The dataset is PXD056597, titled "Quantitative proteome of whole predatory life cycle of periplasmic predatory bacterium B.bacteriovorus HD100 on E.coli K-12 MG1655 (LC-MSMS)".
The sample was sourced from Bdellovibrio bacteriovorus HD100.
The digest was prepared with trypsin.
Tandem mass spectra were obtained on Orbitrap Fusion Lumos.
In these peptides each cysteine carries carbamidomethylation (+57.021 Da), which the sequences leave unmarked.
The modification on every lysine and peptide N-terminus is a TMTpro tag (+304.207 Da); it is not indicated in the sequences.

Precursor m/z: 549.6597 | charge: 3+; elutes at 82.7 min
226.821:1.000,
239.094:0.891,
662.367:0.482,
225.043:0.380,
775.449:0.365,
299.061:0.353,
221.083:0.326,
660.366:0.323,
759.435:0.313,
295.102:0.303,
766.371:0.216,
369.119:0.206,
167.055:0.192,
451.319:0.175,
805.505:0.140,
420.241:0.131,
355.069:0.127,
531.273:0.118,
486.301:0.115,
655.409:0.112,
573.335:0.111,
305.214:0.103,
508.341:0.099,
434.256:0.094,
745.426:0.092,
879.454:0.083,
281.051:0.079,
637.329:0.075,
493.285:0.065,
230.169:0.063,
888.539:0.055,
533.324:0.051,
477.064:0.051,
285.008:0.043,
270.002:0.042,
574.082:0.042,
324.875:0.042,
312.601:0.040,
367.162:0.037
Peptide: EIDLIVSSPLTR - moderate, 70% / ELDLIVSSPLTR - very low, 30%
The I/L forms fit the peaks equally well.
Neutral mass: 1645.957 Da
Annotated peaks (top candidate): 305.214 intact tag, 434.256 b1, 486.301 y4, 573.335 y5, 660.366 y6, 662.367 b3, 759.435 y7, 775.449 b4, 888.539 b5